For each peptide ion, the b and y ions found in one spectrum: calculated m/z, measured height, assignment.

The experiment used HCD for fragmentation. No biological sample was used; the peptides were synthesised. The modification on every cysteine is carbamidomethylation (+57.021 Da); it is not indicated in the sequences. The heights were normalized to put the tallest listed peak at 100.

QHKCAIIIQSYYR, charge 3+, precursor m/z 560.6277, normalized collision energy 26
175.12 [5] "y1"
266.12 [1] "b2"
338.18 [6] "y2"
358.67 [7] "y5²⁺"
369.69 [14] "b6²⁺"
415.21 [13] "y6²⁺"
426.23 [27] "b7²⁺"
482.77 [13] "b8²⁺"
501.25 [11] "y3"
546.80 [6] "b9²⁺"
588.28 [71] "y4"
625.29 [5] "b5"
707.88 [4] "y11²⁺"
716.34 [100] "y5"
738.37 [17] "b6"
776.41 [1] "y12²⁺"
829.42 [71] "y6"
851.46 [12] "b7"
942.50 [28] "y7"
964.54 [3] "b8"

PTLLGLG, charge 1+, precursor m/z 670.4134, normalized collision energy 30
189.12 [7] "y2"
199.11 [13] "b2"
246.14 [5] "y3"
312.19 [87] "b3"
359.23 [15] "y4"
425.28 [80] "b4"
472.31 [17] "y5"
482.30 [63] "b5"
573.36 [3] "y6"
595.38 [100] "b6"

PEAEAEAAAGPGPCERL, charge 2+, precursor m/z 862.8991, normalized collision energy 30
227.10 [61] "b2"
288.20 [8] "y2"
298.14 [48] "b3"
417.25 [4] "y3"
427.18 [52] "b4"
498.22 [35] "b5"
627.26 [27] "b6"
674.33 [11] "y5"
698.30 [26] "b7"
731.35 [7] "y6"
769.34 [18] "b8"
828.40 [55] "y7"
840.37 [9] "b9"
885.42 [100] "y8"
897.39 [6] "b10"
956.46 [65] "y9"
1027.50 [60] "y10"
1098.54 [52] "y11"
1227.58 [33] "y12"
1298.62 [32] "y13"
1427.66 [13] "y14"
1498.70 [17] "y15"